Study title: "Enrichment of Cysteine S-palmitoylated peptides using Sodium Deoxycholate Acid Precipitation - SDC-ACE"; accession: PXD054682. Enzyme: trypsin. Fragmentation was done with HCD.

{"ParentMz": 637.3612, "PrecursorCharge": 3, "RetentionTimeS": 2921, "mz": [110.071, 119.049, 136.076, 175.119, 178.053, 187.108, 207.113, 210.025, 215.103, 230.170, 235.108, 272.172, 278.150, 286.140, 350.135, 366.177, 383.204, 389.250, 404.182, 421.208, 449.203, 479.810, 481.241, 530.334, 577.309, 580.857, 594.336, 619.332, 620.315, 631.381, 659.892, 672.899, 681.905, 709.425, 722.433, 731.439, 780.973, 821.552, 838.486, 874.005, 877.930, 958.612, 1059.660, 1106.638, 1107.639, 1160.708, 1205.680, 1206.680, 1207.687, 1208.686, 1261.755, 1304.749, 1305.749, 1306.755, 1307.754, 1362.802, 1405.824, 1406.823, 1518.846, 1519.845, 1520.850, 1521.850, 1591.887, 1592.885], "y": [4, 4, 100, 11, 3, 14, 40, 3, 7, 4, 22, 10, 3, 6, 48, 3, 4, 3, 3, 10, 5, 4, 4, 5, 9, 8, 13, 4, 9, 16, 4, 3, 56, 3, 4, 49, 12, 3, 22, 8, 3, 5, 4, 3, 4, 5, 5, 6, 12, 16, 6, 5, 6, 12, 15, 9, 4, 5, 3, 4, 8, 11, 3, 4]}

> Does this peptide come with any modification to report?
Yes - a TMTpro tag on K11.

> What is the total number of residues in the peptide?
Peptide length = 14 residues.

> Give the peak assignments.
175.119 -> y1 +R, 389.250 -> y3 +TL, 821.552 -> y4 +K(tmtpro), 958.612 -> y5 +H, 479.810 -> y5++, 1059.660 -> y6 +T, 530.334 -> y6++, 1160.708 -> y7 +T, 580.857 -> y7++, 1261.755 -> y8 +T, 631.381 -> y8++, 1362.802 -> y9 +T, 681.905 -> y9++, 731.439 -> y10++ +V, 780.973 -> y11++ +V, 838.486 -> y12++ +D, 874.005 -> y13++ +A, 235.108 -> b2 +YA, 350.135 -> b3 +D, 449.203 -> b4 +V, 672.899 -> y9-H2O++, 722.433 -> y10-H2O++, 207.113 -> a2, 421.208 -> a4, 187.108 -> internal DV-CO, 215.103 -> internal DV, 286.140 -> internal ADV, 110.071 -> immonium H, 136.076 -> immonium Y

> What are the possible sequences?
YADVVTTTTHK(tmtpro)TLR
Estimated confidence: firm
Alternatives: none in contention

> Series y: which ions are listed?
y1, y3, y4, y5, y6, y7, y8, y9, y10, y11, y12 and y13.

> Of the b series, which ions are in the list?
b2, b3 and b4.

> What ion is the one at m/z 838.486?
The peak at m/z 838.486 comes from y12++, that is, the last 12 residues (DVVTTTTHKTLR), charge 2+.